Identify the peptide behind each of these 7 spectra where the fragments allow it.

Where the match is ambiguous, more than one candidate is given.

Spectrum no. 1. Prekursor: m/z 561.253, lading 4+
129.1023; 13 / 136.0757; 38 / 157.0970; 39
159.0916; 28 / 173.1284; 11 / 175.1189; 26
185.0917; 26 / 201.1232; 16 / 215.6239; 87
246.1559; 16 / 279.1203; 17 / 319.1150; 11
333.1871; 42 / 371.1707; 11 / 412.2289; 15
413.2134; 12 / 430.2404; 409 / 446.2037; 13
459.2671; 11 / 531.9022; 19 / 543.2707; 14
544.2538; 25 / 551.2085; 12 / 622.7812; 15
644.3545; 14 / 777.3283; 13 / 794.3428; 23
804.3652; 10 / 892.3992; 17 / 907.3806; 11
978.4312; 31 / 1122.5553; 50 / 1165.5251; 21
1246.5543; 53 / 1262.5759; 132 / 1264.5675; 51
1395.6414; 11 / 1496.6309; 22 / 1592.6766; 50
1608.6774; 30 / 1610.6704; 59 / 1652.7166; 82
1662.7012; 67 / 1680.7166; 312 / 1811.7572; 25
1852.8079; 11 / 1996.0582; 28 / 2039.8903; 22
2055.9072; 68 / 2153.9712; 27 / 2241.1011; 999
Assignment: SPWSNKYDPPLEDGAMPSAR with an aluminium ion in place of three protons (+23.958 Da) (unlocalised)
Certainty: good, 90%
Peak annotations:
y1+	175.1189
y2+	246.1559
y3+	333.1871
y4+	430.2404
y4++	215.6239
y8+	804.3652
y12+	1264.5675
b2+	185.0917
b3+	371.1707
b8+	978.4312
b13++	777.3283
b14+	1610.6704
y4-H2O+	412.2289
y4-NH3+	413.2134
y5-H2O+	543.2707
y5-NH3+	544.2538
y12-H2O+	1246.5543
y15-H2O+	1652.7166
y18-H2O+	2039.8903
a2+	157.0970
immonium Y	136.0757
immonium W	159.0916

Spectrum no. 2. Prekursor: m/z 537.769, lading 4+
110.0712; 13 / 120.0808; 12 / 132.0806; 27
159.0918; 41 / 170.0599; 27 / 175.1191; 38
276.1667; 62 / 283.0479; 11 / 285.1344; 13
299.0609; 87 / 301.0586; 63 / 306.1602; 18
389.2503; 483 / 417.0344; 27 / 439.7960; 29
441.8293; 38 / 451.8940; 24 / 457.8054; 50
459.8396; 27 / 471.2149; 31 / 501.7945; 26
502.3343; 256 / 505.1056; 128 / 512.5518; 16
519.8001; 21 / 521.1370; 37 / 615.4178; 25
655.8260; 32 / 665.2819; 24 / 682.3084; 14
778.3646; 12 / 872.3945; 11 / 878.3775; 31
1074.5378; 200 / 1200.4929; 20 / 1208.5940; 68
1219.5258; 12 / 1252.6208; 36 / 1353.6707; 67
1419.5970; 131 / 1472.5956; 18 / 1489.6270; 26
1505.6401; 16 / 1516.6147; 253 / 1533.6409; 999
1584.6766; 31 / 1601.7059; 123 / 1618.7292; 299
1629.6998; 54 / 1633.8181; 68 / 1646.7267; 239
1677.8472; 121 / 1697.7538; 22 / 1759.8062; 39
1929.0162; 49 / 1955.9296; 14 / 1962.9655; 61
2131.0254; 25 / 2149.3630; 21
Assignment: WFHPNITGVEAENLLLTR with a calcium ion in place of two protons (+37.947 Da); the site is not settled
Certainty: good, 90%
Peak annotations:
y1+	175.1191
y2+	276.1667
y3+	389.2503
y4+	502.3343
y5+	615.4178
y11+	1252.6208
y12+	1353.6707
y15+	1677.8472
b3+	471.2149
b5+	682.3084
b10+	1219.5258
b12+	1419.5970
b13+	1533.6409
b14+	1646.7267
b15+	1759.8062
b5-NH3+	665.2819
b6-NH3+	778.3646
b13-NH3+	1516.6147
b14-NH3+	1629.6998
b17-H2O+	1955.9296
a2+	306.1602
a13+	1505.6401
a14+	1618.7292
internal FH	285.1344
immonium H	110.0712
immonium F	120.0808
immonium W	159.0918

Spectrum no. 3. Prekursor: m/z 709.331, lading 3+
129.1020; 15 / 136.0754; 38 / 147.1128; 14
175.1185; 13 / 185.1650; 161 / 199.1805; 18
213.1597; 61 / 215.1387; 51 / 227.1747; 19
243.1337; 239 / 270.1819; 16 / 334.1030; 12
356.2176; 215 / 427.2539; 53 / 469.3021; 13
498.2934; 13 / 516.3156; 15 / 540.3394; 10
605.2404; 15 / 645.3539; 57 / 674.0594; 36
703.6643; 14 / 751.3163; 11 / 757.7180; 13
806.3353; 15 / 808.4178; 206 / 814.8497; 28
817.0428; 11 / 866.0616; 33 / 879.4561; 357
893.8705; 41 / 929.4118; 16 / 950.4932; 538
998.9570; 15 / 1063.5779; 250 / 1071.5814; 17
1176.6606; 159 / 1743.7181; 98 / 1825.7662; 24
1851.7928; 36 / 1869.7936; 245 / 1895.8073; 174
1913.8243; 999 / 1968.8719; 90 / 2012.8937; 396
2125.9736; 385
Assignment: IVGLDQVTGMTETAFGSAYK, carrying a calcium ion in place of two protons (+37.947 Da) at an undetermined site
Certainty: tentative, 40%
Not ruled out: something unlisted, tentative, 60%
Peak annotations:
y1+	147.1128
y15++	814.8497
y16+	1743.7181
y18+	1913.8243
y19+	2012.8937
b2+	213.1597
b3+	270.1819
b5+	498.2934
y1-H2O+	129.1020
y15-NH3++	806.3353
y18-H2O+	1895.8073
a2+	185.1650
p+	2125.9736
immonium Y	136.0754

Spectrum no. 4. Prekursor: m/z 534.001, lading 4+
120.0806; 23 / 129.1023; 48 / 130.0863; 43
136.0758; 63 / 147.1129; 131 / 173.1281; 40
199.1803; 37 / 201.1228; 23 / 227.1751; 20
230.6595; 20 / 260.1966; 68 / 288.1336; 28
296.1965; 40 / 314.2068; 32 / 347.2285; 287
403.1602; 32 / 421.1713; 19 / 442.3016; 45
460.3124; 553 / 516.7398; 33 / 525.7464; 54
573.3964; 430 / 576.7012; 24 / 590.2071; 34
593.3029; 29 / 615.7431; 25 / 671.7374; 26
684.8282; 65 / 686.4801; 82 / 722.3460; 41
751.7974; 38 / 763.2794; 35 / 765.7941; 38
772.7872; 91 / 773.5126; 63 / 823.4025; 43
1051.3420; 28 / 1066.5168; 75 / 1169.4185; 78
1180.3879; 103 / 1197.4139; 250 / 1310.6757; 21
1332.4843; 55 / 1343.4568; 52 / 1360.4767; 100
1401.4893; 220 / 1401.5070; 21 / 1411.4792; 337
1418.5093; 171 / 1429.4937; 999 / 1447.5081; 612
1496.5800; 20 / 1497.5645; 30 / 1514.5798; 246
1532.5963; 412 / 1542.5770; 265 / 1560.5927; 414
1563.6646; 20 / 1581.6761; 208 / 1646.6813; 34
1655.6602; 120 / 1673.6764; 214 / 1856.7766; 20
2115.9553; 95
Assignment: QEIEC[Carbamidomethyl]QNQEYSLLLSIK with a calcium ion in place of two protons (+37.947 Da); the site is not settled
Certainty: good, 90%
Peak annotations:
y1+	147.1129
y2+	260.1966
y3+	347.2285
y4+	460.3124
y4++	230.6595
y5+	573.3964
y6+	686.4801
y7+	773.5126
b9+	1197.4139
b10+	1360.4767
b11+	1447.5081
b12+	1560.5927
b13+	1673.6764
y1-H2O+	129.1023
y1-NH3+	130.0863
y4-H2O+	442.3016
b8-NH3+	1051.3420
b9-NH3+	1180.3879
b10-NH3+	1343.4568
b11-H2O+	1429.4937
b12-H2O+	1542.5770
b13-H2O+	1655.6602
b15-NH3+	1856.7766
a9+	1169.4185
a10+	1332.4843
a12+	1532.5963
internal SL-CO	173.1281
internal LL-CO	199.1803
internal SL	201.1228
internal LL	227.1751
internal SLL-H2O	296.1965
internal SLL	314.2068
internal QEY-H2O	403.1602
internal QEY	421.1713
immonium Y	136.0758

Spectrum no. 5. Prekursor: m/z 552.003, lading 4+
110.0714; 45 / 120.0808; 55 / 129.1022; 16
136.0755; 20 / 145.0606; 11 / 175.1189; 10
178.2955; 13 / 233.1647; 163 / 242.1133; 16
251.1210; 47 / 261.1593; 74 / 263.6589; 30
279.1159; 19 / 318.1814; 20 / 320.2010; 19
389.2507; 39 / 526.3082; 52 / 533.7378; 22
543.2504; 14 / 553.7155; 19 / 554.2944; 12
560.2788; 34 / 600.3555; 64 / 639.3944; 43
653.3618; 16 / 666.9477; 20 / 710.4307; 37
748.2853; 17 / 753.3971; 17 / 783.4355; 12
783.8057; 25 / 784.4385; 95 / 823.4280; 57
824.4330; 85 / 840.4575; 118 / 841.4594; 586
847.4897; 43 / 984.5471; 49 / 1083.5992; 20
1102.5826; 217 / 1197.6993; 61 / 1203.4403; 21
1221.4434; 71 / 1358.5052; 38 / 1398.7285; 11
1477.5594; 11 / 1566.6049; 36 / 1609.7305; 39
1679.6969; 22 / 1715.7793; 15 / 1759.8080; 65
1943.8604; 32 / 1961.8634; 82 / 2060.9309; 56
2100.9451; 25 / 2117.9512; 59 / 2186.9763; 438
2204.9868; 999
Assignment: SGVSDHWALDDHHALHLTR + a calcium ion in place of two protons (+37.947 Da) (site open)
Certainty: good, 90%
Peak annotations:
y1+	175.1189
y3+	389.2507
y4+	526.3082
y4++	263.6589
y5+	639.3944
y5++	320.2010
y6+	710.4307
y7+	847.4897
y8+	984.5471
y14+	1759.8080
y16+	1961.8634
y17+	2060.9309
y18+	2117.9512
b2+	145.0606
b10++	553.7155
b11+	1221.4434
b12+	1358.5052
b13++	748.2853
b14+	1566.6049
b14++	783.8057
b15+	1679.6969
y16-H2O+	1943.8604
y18-NH3+	2100.9451
b11-H2O+	1203.4403
b13-H2O+	1477.5594
p+	2204.9868
immonium H	110.0714

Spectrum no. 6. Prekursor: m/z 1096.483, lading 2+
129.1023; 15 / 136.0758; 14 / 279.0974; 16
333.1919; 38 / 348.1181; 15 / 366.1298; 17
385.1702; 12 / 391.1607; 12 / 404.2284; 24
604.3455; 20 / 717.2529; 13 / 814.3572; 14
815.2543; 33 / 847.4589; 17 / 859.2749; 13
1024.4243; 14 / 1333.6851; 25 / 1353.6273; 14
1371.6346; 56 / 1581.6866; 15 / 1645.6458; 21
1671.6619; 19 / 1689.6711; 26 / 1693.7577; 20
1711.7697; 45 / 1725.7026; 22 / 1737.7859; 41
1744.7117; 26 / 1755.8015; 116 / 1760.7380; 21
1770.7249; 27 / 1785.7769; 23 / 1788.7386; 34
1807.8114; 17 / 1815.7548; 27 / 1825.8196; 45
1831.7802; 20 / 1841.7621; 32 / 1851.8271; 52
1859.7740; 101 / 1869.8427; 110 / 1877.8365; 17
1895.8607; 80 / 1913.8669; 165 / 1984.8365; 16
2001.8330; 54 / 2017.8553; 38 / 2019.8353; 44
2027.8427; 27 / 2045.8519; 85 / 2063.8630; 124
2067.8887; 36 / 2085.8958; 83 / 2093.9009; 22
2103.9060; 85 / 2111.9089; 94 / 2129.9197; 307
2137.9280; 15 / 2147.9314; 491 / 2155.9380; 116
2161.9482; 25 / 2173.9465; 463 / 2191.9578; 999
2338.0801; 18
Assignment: YDSAPATDGSGTALGWTVAWK + a calcium ion in place of two protons (+37.947 Da) (site open)
Certainty: good, 90%
Peak annotations:
y2+	333.1919
y3+	404.2284
y5+	604.3455
y13+	1333.6851
y17+	1755.8015
y19+	1913.8669
b2+	279.0974
b3+	366.1298
b8+	859.2749
b17+	1689.6711
b18+	1788.7386
b19+	1859.7740
b20+	2045.8519
y1-H2O+	129.1023
y17-H2O+	1737.7859
y19-H2O+	1895.8607
b3-H2O+	348.1181
b17-H2O+	1671.6619
b18-H2O+	1770.7249
b19-H2O+	1841.7621
b20-H2O+	2027.8427
a18+	1760.7380
a19+	1831.7802
a20+	2017.8553
p+	2191.9578
immonium Y	136.0758

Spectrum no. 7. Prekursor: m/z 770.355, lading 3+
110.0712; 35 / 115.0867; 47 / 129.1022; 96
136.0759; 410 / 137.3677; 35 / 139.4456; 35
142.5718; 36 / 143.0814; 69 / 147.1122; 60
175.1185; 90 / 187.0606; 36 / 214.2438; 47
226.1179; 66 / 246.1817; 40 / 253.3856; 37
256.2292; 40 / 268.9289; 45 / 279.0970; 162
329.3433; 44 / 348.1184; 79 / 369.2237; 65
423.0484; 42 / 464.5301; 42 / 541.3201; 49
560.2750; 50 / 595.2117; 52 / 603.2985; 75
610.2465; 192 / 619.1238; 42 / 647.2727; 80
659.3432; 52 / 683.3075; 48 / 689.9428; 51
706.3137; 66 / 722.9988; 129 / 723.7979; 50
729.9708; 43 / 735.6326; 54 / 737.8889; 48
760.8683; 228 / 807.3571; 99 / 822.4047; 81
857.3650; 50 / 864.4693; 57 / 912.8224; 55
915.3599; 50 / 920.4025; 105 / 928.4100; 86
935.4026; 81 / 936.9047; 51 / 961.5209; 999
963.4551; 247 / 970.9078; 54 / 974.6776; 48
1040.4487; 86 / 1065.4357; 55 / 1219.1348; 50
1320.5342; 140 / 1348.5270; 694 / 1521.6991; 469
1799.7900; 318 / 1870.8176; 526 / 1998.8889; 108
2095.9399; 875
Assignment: AAAPQAWAGPMEEPPQAQAPPR + a potassium ion in place of a proton (+37.956 Da) (site open)
Certainty: tentative, 40%
Not ruled out: something unlisted, tentative, 60%
Peak annotations:
y1+	175.1185
y3+	369.2237
y8+	864.4693
y9+	961.5209
y15++	807.3571
y16+	1799.7900
y17+	1870.8176
y18+	1998.8889
y19+	2095.9399
y20+++	722.9988
b2+	143.0814
b13+	1348.5270
a2+	115.0867
a13+	1320.5342
internal PQ	226.1179

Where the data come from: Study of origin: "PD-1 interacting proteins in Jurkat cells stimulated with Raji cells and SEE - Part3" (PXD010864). The sample was obtained from Homo sapiens. Digestion protease: trypsin. Instrument used: Orbitrap Fusion Lumos. Note that fragments of known charge are reported as if singly charged.